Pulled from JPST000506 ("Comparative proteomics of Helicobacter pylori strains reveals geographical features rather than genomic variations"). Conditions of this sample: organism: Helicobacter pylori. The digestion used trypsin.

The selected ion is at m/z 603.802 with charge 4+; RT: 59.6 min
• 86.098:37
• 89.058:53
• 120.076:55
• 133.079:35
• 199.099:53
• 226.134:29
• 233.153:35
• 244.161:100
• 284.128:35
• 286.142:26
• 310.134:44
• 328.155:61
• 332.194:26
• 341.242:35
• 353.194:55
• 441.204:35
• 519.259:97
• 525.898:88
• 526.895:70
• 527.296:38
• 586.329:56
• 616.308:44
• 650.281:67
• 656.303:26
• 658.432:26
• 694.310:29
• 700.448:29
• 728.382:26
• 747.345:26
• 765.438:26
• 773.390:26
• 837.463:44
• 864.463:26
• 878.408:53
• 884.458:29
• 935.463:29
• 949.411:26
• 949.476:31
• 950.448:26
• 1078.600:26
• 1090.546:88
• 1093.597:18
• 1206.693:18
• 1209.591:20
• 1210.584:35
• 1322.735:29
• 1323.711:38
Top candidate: KVLC(cam)DFDAFLLPETLMSGMPK
Match confidence: 99%
Modifications: carbamidomethylation on C4; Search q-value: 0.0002; Measured neutral mass: 2411.179 Da; Stretches of unproven order: K1-L3, C4-D5, F6-D7, F9-L10, P12-E13, T14-L15, S17-M19, P20-K21
Labelled peaks: imm. L/I (86.098), y2 (244.161), AFL internal (332.194), b3 (341.242), y5 (519.259), b5 (616.308), y6 (650.281), y8 (864.463), b7 (878.408), b8 (949.476), y10 (1090.546), b10 (1209.591)